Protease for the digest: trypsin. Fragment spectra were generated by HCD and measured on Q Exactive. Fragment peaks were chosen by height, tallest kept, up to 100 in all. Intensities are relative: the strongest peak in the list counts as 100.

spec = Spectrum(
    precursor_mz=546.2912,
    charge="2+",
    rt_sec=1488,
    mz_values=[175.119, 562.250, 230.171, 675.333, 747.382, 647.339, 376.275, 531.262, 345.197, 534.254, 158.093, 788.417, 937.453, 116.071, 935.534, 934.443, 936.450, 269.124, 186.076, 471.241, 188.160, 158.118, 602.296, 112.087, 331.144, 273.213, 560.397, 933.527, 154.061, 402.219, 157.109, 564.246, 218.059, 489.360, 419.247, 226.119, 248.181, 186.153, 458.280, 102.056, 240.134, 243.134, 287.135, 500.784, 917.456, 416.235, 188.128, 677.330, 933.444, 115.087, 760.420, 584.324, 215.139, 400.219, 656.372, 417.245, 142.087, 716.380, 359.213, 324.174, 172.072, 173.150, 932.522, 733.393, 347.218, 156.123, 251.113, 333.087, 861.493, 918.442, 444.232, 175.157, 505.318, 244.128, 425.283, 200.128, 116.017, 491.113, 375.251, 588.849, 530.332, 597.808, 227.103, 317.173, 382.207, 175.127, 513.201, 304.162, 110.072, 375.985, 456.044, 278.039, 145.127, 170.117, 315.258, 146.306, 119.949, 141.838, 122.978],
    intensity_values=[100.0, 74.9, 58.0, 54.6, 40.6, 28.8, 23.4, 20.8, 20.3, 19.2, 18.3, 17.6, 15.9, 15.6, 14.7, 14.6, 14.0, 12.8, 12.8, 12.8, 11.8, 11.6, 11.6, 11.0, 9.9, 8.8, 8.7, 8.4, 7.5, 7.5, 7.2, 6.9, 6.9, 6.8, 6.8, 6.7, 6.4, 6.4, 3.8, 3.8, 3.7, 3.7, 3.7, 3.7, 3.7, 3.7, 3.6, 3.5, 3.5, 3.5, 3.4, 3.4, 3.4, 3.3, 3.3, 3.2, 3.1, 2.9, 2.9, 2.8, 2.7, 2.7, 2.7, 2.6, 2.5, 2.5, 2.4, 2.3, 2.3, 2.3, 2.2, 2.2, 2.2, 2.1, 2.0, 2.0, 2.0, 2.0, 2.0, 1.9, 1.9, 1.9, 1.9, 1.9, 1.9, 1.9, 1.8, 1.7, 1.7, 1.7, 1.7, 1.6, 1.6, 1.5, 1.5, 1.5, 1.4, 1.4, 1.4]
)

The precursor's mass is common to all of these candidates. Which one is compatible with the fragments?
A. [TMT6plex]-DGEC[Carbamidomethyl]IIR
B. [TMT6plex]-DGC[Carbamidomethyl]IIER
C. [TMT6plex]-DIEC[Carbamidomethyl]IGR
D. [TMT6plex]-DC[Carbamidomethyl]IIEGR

B, [TMT6plex]-DGC[Carbamidomethyl]IIER. Matched ions (b and y): 6 for A, 11 for B, 5 for C and 4 for D.

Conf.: 99%
Peak identities:
175.12  y1
304.16  y2
417.25  y3
530.33  y4
747.38  y6
345.20  b1
402.22  b2
562.25  b3
675.33  b4
788.42  b5
917.46  b6
157.11  y1-H2O
158.09  y1-NH3
287.14  y2-NH3
400.22  y3-NH3
534.25  a3
647.34  a4
760.42  a5
215.14  int(IE-CO)
218.06  int(GC[Carbamidomethyl])
243.13  int(IE)
331.14  int(GC[Carbamidomethyl]I)
102.06  immonium E
112.09  immonium R-NH3
230.17  cleaved tag